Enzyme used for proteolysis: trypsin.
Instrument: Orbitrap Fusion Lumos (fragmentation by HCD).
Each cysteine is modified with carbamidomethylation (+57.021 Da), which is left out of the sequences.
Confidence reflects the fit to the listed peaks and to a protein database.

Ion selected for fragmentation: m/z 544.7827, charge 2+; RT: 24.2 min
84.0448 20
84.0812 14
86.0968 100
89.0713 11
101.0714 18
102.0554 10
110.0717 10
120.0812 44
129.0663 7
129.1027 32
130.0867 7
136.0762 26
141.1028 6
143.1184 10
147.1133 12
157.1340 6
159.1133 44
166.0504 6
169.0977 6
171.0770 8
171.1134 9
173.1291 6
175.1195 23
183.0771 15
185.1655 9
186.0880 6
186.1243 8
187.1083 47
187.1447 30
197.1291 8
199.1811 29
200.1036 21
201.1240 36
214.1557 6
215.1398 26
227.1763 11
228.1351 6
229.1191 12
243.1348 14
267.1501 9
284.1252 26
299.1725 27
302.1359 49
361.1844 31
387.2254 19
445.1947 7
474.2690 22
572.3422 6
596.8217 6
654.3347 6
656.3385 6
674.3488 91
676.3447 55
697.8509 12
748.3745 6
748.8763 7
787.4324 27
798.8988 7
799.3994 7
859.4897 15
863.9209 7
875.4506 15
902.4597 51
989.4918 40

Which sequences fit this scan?
VSDIEALGER (99%)

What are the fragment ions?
{"y1": 175.1195, "y3": 361.1844, "y4": 474.2690, "y6": 674.3488, "y7": 787.4324, "y8": 902.4597, "y9": 989.4918, "b2": 187.1083, "b3": 302.1359, "y6-H2O": 656.3385, "b2-H2O": 169.0977, "b3-H2O": 284.1252, "a2": 159.1133, "internal LG-CO": 143.1184, "internal LG": 171.1134, "internal DI-CO": 201.1240, "internal IE-CO": 215.1398, "internal DI": 229.1191, "internal IE": 243.1348, "internal SDIE": 445.1947, "Imm-E-H2O": 84.0448, "Imm-L/I": 86.0968, "Imm-E": 102.0554}

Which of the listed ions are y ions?
y1, y3, y4, y6, y7, y8 and y9.